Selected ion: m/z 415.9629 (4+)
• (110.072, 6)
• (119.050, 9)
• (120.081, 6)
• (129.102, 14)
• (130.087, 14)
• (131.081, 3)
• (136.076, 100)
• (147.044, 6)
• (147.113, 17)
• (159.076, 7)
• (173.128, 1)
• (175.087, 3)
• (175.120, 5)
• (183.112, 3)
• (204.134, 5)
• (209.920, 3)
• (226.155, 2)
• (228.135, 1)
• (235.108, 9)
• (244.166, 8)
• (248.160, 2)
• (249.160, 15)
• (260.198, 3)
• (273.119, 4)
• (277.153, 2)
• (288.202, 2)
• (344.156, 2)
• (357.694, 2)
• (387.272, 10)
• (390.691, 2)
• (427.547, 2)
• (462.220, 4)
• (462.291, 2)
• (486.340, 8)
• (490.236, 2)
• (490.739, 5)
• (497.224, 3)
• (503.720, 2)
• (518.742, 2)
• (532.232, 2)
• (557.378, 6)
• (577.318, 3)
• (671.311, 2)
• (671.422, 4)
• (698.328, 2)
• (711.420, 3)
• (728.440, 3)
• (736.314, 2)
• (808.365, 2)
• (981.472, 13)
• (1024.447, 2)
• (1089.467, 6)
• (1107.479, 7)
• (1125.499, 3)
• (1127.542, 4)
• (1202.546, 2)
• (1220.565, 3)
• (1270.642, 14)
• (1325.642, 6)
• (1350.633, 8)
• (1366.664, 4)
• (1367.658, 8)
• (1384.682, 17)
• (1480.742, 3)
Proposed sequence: YLNGERVDHDTTIK, probability 0.99
Mods: none
Formula: C71H113N21O25
Theoretical neutral mass: 1659.8216 Da
Share of listed intensity explained: 53%
Bond coverage: 7 of 13
Protein: Serine-protein kinase RsbW (rsbW, P17904)
Location: 142-155
Neutral mass: 1659.822 Da
Residues the ladder does not order: Y1-L2, G4-D8
Ions assigned:
mz,ion
147.113,y1 +K
260.198,y2 +I
462.291,y4 +TT
577.318,y5 +D
357.694,y6++ +H
1270.642,y11
1384.682,y12 +N
277.153,b2 +YL
129.102,y1-H2O
130.087,y1-NH3
1366.664,y12-H2O
1367.658,y12-NH3
1480.742,y13-NH3
249.160,a2
228.135,LN internal
110.072,imm H
136.076,imm Y

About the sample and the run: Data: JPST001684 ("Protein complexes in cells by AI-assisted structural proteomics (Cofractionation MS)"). Origin (species): Bacillus subtilis subsp. subtilis str. 168. Experimental condition: strain: 168. Protease used: trypsin. Data were collected on Q Exactive.